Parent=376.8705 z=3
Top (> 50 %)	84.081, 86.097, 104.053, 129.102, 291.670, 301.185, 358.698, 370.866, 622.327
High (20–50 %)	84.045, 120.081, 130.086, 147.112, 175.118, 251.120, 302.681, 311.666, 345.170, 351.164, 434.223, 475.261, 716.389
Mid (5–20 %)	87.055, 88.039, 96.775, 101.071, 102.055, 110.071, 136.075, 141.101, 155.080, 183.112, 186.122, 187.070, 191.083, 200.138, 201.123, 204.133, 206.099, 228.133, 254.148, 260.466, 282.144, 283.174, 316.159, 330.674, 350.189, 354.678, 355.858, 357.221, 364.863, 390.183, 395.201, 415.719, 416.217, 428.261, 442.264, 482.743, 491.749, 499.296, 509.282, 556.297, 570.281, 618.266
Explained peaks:
ion	m/z
y1 +K	147.112
y4 +TGE	434.223
y6 +PK[Carbamidomethyl]	716.389
y6^2	358.698
y7^2 +N	415.719
b9^2	491.749
y1-18	129.102
y1-17	130.086
y6-17^2	350.189
b3-17	282.144
b4-18	395.201
b9-18^2	482.743
a1	101.071
prec-18^3	370.866
internal PK[Carbamidomethyl]TGE	570.281
imm(E-18)	84.045
imm(K-17)	84.081
imm(L/I)	86.097
imm(N)	87.055
imm(E)	102.055
Peptide matches:
1. QGLNPK[Carbamidomethyl]TGEK, probability 0.40
Measured neutral mass: 1127.590 Da

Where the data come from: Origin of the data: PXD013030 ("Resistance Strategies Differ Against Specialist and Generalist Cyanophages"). Conditions of this sample: organism: Synechococcus; treatment: cyanophage infection. Enzymatic digestion was performed using trypsin. The fragmentation method was HCD, and the measurements were made on Q Exactive.